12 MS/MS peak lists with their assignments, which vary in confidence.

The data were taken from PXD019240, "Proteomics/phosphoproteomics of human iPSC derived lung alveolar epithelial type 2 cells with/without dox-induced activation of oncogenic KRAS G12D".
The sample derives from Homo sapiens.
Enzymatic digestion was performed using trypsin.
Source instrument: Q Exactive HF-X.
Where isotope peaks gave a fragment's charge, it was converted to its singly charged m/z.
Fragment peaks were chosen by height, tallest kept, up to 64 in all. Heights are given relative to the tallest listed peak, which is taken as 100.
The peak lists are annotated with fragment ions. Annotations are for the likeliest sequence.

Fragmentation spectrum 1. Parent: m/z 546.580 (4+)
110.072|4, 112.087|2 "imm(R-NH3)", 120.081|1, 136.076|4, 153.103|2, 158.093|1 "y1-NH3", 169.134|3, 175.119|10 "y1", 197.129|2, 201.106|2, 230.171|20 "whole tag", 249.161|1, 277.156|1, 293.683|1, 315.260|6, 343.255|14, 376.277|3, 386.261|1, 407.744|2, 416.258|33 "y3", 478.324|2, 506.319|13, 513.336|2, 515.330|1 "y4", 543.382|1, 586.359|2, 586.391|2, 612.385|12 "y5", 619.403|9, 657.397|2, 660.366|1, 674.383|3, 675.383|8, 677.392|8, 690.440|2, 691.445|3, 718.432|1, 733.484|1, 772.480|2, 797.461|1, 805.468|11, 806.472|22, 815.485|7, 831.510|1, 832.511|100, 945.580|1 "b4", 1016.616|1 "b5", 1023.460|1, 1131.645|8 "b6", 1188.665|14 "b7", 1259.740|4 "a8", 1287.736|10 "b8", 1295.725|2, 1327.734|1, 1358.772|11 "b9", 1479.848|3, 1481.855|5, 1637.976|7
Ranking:
  (+229.16)-K(+229.16)EQTADGVAVIPVLQR at M+1 (99%)
Modified residues: a TMT 6/10/11-plex tag on the N-terminus and a TMT 6/10/11-plex tag on K1
From protein: ADP-sugar pyrophosphatase (NUDT5, Q9UKK9)
Taxon: Homo sapiens

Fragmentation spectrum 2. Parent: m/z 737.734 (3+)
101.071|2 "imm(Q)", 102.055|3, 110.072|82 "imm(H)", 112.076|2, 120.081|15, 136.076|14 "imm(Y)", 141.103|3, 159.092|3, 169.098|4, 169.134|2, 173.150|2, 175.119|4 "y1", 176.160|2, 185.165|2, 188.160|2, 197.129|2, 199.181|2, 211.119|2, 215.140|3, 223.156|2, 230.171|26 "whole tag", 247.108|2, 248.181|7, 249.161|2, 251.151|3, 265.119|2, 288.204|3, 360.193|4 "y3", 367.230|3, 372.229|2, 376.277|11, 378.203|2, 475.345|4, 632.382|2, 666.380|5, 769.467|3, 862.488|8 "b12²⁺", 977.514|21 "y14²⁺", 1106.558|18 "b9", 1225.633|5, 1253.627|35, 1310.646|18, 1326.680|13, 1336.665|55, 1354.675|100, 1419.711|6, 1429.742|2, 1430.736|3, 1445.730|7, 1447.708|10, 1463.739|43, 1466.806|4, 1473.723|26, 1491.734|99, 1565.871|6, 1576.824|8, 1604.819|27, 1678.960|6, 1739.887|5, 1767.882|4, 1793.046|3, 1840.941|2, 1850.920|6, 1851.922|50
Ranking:
  TRRC(+57.02)HQGPIK(+229.16)PYQQGR (25%)

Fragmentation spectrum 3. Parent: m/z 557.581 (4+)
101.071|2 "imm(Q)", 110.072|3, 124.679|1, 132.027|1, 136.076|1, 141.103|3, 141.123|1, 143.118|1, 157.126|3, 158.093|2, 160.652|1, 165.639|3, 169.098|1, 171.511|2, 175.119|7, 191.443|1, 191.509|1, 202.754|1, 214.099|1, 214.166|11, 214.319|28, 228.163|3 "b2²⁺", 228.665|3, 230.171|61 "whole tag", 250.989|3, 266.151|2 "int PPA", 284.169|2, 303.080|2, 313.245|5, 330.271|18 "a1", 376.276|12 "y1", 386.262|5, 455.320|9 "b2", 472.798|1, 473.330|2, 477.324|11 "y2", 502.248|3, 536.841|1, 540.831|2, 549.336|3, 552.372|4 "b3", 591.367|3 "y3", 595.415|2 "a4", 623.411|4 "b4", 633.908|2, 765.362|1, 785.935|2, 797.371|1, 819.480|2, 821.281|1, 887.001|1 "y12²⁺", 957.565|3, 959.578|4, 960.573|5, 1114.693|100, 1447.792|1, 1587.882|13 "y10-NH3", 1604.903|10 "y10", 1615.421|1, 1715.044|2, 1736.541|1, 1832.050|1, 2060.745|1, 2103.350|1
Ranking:
  K(+229.16)PPAPK(+229.16)STQENNTK(+229.16) (80%)
  (+229.16)-KPPAPK(+229.16)STQENNTK(+229.16) (5%)
The fragments leave the site open.
From protein: Nucleolysin TIAR (TIAL1, Q01085)
Taxon: Homo sapiens

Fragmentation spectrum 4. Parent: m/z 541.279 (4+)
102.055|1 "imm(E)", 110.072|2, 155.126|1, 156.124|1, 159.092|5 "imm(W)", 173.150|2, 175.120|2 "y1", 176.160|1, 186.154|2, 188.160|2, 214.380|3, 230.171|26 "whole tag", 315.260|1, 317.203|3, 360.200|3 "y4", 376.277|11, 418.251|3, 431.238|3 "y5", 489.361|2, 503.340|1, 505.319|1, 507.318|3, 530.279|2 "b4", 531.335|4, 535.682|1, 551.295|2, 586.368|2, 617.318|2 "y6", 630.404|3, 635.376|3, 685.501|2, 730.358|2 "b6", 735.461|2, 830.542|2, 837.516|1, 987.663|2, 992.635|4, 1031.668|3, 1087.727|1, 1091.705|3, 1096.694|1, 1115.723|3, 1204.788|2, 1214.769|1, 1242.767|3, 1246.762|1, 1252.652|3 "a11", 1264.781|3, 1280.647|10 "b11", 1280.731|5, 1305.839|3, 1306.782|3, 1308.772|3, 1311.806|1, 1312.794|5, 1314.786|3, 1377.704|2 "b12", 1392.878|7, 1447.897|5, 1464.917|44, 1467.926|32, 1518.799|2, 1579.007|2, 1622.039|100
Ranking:
  (+229.16)-AGGDAEPRPAEPPAWAGGAR (90%)
Modified residues: a TMT 6/10/11-plex tag on the N-terminus
From protein: Serine/threonine-protein phosphatase PGAM5, mitochondrial (PGAM5, Q96HS1)
Taxon: Homo sapiens

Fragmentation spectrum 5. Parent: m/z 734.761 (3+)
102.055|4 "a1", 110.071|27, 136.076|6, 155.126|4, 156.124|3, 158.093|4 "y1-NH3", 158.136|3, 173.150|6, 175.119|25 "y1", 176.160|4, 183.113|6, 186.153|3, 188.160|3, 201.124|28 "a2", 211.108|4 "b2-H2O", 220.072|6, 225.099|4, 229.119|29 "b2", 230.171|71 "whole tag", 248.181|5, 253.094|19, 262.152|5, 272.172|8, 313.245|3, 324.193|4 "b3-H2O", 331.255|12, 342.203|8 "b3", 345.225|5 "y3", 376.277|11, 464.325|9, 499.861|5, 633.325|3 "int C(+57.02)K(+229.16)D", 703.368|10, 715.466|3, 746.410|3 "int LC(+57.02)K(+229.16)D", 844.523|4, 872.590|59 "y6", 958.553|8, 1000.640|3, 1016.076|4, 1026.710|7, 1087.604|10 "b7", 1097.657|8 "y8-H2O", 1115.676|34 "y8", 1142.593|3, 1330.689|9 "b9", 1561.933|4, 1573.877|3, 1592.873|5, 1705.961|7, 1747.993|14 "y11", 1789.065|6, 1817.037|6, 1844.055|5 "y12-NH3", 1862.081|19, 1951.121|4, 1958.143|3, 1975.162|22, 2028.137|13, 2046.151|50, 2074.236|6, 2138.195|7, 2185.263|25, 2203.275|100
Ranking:
  EVILC(+57.02)K(+229.16)DQDGK(+229.16)IGLR (99%)
Modified residues: carbamidomethylation on C5, a TMT 6/10/11-plex tag on K6 and a TMT 6/10/11-plex tag on K11
From protein: Syntenin-1 (SDCBP, O00560)
Taxon: Homo sapiens

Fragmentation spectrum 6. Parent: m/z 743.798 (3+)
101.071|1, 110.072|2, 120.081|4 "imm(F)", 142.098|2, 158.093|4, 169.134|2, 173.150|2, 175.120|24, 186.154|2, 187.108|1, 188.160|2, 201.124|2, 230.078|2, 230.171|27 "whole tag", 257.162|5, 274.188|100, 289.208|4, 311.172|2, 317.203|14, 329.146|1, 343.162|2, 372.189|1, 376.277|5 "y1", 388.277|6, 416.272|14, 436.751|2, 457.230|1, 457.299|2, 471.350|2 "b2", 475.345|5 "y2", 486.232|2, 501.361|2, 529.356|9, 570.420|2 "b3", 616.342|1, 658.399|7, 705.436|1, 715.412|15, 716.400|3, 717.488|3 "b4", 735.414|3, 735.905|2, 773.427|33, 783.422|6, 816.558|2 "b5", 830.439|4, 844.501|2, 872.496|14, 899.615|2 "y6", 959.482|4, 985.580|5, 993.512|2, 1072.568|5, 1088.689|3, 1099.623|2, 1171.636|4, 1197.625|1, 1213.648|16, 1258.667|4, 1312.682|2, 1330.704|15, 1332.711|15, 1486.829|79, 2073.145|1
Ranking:
  (+229.16)-KIVFVPGC(+57.02)SIPLTIVK(+229.16) (45%)
  K(+229.16)IVFVPGC(+57.02)SIPLTIVK(+229.16) (40%)
The fragments leave the site open.
From protein: Arginine--tRNA ligase, cytoplasmic (RARS1, P54136)
Taxon: Homo sapiens

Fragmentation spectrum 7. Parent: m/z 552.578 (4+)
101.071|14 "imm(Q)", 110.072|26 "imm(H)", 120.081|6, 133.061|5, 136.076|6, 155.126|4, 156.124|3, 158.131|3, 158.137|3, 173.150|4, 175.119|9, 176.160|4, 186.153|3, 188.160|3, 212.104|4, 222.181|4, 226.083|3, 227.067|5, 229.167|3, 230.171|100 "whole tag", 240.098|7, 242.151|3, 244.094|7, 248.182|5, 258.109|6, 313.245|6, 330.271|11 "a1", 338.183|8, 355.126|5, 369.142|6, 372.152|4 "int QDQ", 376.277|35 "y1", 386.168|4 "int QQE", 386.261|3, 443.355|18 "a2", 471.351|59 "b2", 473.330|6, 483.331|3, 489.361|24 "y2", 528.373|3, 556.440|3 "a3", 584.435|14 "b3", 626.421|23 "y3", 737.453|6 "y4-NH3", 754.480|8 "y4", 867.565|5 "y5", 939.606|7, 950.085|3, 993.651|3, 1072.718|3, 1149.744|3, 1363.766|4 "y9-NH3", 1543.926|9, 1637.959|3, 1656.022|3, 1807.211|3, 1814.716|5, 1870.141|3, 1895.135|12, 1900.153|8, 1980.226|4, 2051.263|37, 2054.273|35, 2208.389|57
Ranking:
  K(+229.16)LIQDQQEQIQHLK(+229.16) (95%)
Modified residues: a TMT 6/10/11-plex tag on K1 and a TMT 6/10/11-plex tag on K14
From protein: DNA repair protein RAD50 (RAD50, Q92878)
Taxon: Homo sapiens

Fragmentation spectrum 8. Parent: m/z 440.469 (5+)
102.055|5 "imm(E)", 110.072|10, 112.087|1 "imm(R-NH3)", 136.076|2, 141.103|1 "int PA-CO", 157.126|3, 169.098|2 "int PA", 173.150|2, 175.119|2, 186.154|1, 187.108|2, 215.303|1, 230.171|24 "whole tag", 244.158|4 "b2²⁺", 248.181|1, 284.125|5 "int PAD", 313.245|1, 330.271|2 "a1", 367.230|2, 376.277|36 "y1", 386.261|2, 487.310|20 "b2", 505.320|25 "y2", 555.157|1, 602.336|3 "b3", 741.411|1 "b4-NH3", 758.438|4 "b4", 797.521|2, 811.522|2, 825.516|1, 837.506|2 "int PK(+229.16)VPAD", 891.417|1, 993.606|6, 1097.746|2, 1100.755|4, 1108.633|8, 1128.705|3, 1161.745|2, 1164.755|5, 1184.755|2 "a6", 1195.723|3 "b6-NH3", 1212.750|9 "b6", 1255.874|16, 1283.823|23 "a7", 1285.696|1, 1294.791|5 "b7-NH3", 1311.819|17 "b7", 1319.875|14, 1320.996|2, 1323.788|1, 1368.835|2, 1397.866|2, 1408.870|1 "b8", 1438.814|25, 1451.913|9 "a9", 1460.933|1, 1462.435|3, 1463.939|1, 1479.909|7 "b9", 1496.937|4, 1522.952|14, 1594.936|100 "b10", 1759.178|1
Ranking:
  K(+229.16)EDRPK(+229.16)VPADVEK(+229.16) (90%)
  (+229.16)-KEDRPK(+229.16)VPADVEK(+229.16) (10%)
The fragments leave the site open.
Modified residues: a TMT 6/10/11-plex tag on K1, a TMT 6/10/11-plex tag on K6 and a TMT 6/10/11-plex tag on K13
From protein: Sorting nexin-30 (SNX30, Q5VWJ9)
Taxon: Homo sapiens

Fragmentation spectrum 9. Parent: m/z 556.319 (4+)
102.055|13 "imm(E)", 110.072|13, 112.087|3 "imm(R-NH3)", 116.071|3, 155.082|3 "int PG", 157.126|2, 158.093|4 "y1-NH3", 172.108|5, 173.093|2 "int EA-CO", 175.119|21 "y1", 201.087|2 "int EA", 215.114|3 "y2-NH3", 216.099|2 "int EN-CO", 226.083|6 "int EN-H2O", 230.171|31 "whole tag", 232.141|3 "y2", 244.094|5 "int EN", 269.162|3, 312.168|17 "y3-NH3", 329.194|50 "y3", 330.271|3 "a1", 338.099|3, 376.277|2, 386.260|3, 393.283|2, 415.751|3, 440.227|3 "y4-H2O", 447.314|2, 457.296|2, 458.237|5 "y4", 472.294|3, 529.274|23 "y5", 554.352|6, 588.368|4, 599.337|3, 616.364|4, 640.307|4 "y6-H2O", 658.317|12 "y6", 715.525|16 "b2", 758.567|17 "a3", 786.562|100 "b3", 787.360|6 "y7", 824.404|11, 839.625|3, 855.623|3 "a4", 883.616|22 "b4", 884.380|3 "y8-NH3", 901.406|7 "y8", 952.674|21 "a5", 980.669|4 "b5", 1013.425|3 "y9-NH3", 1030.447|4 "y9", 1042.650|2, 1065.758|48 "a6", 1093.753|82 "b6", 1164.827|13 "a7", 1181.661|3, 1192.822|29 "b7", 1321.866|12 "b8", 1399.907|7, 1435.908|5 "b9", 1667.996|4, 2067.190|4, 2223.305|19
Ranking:
  K(+229.16)K(+229.16)APPLVENEEAEPGR (98%)
Modified residues: a TMT 6/10/11-plex tag on K1 and a TMT 6/10/11-plex tag on K2
From protein: PDZ domain-containing protein GIPC1 (GIPC1, O14908)
Taxon: Homo sapiens

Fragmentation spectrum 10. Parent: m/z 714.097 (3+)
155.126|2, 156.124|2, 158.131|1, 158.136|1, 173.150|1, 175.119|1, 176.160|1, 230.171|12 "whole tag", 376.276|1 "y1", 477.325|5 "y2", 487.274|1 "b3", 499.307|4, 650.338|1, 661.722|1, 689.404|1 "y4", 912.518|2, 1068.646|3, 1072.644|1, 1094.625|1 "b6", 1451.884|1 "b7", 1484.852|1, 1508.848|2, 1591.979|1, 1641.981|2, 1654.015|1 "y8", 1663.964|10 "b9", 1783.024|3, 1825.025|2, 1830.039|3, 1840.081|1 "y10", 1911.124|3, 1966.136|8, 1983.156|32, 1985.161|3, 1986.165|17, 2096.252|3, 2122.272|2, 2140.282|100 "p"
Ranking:
  (+229.16)-AGEK(+229.16)VEK(+229.16)PDTK(+229.16) with a sodium ion in place of a proton (+21.982 Da) (unlocalised) (40%)

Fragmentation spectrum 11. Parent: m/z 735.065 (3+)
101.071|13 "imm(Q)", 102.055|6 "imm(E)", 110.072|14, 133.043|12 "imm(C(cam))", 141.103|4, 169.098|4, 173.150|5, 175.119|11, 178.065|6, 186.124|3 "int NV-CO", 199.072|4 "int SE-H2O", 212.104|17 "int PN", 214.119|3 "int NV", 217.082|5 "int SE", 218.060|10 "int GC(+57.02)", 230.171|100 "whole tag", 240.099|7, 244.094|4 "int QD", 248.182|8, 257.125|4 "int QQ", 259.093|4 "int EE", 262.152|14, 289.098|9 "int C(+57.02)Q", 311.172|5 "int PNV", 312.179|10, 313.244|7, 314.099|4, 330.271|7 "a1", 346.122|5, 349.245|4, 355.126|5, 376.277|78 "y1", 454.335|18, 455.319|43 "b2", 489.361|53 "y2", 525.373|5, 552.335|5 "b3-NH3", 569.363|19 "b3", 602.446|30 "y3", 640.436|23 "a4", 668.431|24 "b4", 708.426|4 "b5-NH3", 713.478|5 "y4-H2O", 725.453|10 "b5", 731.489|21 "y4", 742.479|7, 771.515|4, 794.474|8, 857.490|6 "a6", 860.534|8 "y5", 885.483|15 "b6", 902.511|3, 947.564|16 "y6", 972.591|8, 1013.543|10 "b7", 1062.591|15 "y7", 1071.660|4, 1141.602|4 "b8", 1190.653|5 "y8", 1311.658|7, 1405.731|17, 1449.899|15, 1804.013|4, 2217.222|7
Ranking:
  K(+229.16)PNVGC(+57.02)QQDSEELLK(+229.16) (98%)
Modified residues: a TMT 6/10/11-plex tag on K1, carbamidomethylation on C6 and a TMT 6/10/11-plex tag on K15
From protein: Ubiquitin-like modifier-activating enzyme 6 (UBA6, A0AVT1)
Taxon: Homo sapiens

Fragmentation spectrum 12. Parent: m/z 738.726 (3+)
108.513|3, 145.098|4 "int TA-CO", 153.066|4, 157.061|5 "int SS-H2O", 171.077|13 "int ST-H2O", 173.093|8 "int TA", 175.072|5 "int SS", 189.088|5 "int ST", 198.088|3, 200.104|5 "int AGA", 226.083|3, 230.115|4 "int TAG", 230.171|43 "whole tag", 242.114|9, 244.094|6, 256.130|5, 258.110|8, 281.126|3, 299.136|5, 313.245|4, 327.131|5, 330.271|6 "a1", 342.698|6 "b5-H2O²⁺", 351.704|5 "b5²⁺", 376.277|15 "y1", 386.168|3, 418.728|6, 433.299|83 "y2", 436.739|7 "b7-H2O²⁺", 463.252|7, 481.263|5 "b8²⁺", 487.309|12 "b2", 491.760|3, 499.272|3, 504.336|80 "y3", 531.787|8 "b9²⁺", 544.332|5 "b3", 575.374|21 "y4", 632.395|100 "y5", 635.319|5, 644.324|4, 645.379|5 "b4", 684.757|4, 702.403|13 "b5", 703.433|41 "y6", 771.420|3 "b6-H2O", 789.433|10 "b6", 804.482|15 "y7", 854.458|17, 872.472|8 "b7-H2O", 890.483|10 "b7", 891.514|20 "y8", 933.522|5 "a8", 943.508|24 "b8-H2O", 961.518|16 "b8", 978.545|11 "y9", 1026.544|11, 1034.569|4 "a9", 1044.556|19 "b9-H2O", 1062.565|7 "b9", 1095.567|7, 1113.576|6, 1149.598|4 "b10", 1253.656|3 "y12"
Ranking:
  K(+229.16)EGTGSTATSSSSTAGAAGK(+229.16) (99%)
Modified residues: a TMT 6/10/11-plex tag on K1 and a TMT 6/10/11-plex tag on K20
From protein: Eukaryotic translation initiation factor 3 subunit H (EIF3H, O15372)
Taxon: Homo sapiens